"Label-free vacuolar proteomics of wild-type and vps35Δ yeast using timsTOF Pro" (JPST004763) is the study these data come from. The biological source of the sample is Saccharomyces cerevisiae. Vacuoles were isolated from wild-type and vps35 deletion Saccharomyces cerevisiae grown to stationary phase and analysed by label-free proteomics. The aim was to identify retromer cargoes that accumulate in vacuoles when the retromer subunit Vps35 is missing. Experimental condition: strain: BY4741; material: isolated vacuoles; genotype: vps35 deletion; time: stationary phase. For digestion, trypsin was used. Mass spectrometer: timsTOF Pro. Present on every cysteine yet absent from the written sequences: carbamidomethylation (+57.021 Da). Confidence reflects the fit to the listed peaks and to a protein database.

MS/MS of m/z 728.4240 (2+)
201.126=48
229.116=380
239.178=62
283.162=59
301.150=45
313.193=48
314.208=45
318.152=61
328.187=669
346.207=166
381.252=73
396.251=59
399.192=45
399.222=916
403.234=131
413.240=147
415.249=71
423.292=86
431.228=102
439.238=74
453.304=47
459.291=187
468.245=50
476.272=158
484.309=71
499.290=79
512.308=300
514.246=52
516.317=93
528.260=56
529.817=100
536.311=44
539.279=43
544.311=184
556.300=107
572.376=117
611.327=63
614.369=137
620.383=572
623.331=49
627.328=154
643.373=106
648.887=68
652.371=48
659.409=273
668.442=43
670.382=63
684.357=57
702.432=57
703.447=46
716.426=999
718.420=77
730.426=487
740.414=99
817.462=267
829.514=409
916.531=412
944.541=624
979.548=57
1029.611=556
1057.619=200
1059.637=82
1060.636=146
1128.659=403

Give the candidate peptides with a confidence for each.
DLVALDLGSLIAGAK (almost certain)

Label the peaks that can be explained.
m/z 201.126: a2
m/z 229.116: b2
m/z 314.208: internal-SLI
m/z 328.187: b3
m/z 346.207: y4
m/z 399.222: b4
m/z 413.240: internal-ALDL
m/z 459.291: y5
m/z 484.309: a5
m/z 512.308: b5
m/z 572.376: y6
m/z 614.369: y13++
m/z 627.328: b6
m/z 659.409: y7
m/z 716.426: y8
m/z 740.414: b7
m/z 829.514: y9
m/z 944.541: y10
m/z 979.548: b10-H2O
m/z 1057.619: y11
m/z 1128.659: y12

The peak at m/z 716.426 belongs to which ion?
At m/z 716.426 the ion is y8, which denotes the last 8 residues (GSLIAGAK), charge 1+.